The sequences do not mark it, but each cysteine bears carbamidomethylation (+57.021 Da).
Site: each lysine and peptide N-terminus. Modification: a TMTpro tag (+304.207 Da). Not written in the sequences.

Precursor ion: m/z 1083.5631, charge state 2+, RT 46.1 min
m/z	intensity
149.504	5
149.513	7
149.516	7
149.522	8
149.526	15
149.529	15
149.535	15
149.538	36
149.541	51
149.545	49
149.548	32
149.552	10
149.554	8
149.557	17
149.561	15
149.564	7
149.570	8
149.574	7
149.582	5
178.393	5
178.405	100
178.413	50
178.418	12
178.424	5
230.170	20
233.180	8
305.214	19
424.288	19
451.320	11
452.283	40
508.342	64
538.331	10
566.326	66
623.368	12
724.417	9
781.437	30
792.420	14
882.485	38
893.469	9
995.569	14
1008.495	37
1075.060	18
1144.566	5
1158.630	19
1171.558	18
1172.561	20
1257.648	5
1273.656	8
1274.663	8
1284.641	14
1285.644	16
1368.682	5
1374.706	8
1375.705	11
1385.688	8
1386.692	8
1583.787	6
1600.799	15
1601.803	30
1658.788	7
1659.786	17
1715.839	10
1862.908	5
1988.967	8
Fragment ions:
- y(1) +K, 451.320
- y(2) +G, 508.342
- y(3) +D, 623.368
- y(4) +T, 724.417
- y(5) +G, 781.437
- y(6) +T, 882.485
- y(7) +L, 995.569
- y(8) +Y, 1158.630
- y(9) +D, 1273.656
- y(10) +T, 1374.706
- y(12) +PE, 1600.799
- b(1) +F, 452.283
- b(2) +N, 566.326
- b(4) +PE, 792.420
- b(5) +T, 893.469
- b(6) +D, 1008.495
- b(7) +Y, 1171.558
- b(8) +L, 1284.641
- b(9) +T, 1385.688
- b(12) +GTD, 1658.788
- y(12)-NH3, 1583.787
- a(1), 424.288
- a(2), 538.331
- parent-NH3 2+, 1075.060
- cleaved tag, 305.214
- b(7) isotope, 1172.561
- y(9) isotope, 1274.663
- b(8) isotope, 1285.644
- y(10) isotope, 1375.705
- b(9) isotope, 1386.692
Peptide candidates: {"FNPETDYLTGTDGK": "very strong"}
Mods: only the fixed ones; Elemental formula: C84[13C]14H150N18[15N]4O32; Monoisotopic mass: 2165.1138 Da; Error: -1.0 ppm; Share of listed intensity explained: 49%; Bonds covered: 12 of 13; Source protein: Aconitate hydratase, mitochondrial (ACO2, Q99798); Position in protein: 507-520; Organism: Homo sapiens; Stretches of unproven order: P3-E4

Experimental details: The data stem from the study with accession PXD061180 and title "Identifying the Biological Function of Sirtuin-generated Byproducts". Sample origin: Homo sapiens. Cleavage enzyme: trypsin. Fragmentation was carried out by HCD, with Orbitrap Fusion Lumos as the instrument.